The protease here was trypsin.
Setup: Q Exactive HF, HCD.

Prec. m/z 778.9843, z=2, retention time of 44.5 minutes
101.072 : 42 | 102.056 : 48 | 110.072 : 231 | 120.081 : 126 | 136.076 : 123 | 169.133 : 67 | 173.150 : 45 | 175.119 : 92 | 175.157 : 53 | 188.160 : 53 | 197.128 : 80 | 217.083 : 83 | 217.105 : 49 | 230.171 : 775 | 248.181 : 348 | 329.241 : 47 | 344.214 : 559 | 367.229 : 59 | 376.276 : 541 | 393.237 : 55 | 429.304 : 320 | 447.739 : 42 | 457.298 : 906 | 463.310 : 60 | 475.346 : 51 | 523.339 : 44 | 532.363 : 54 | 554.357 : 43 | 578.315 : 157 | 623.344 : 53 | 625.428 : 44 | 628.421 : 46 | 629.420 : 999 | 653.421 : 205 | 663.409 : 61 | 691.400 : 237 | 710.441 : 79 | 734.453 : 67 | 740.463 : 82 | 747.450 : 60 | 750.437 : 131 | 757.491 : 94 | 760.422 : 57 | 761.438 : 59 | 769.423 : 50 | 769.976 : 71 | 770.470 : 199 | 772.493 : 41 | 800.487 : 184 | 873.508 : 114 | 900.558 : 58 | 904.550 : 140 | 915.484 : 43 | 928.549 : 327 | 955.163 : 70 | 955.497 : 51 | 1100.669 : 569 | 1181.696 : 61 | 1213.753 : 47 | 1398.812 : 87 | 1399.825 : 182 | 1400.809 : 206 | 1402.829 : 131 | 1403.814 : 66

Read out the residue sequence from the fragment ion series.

Neutral mass 1555.954 Da (precursor m/z 778.9843, 2+).

y series, read from the C-terminus, beginning at water plus a proton (19.018):
y1 376.276: +357.258 = K(+229.16)
y2 475.346: +99.070 = V
y3 532.363: +57.017 = G
y4 629.420: +97.057 = P
y6 904.550: +275.130 = a gap, perhaps F + Q
y8 1100.669: +196.119 = a gap, perhaps P + V
y9 1213.753: +113.084 = L/I
What remains between the final y ion and the whole peptide (MH+)? 343.21 = N with the terminal +229.16

We read the b series from the N-terminus, starting from a proton (1.007):
b1 344.214: +343.207 = N with the terminal +229.16
b2 457.298: +113.084 = L/I
b3 554.357: +97.059 = P
b4 653.421: +99.064 = V
b5 800.487: +147.066 = F
b6 928.549: +128.062 = Q
b 1181.696: +253.147 = a gap, perhaps P + R
From the last b ion up to MH+ less water: 357.25 = K(+229.16)

The match is (+229.16)-NLPVFQPGVK(+229.16) (calculated mass 1555.949 Da). Caveat: nothing in these steps tells L from I.

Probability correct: 99%
Annotated peaks: 629.420 is y4, 457.298 is b2, 230.171 is cleaved tag, 1100.669 is y8, 344.214 is b1, 376.276 is y1, 928.549 is b6, 429.304 is a2, 653.421 is b4, 770.470 is precursor-NH3++, 800.487 is b5, 904.550 is y6, 120.081 is imm(F), 197.128 is int PV, 769.976 is precursor-H2O++, 169.133 is int PV-CO, 1181.696 is b9, 900.558 is a6, 532.363 is y3, 475.346 is y2, 1213.753 is y9, 625.428 is a4, 554.357 is b3, 101.072 is imm(Q), 772.493 is a5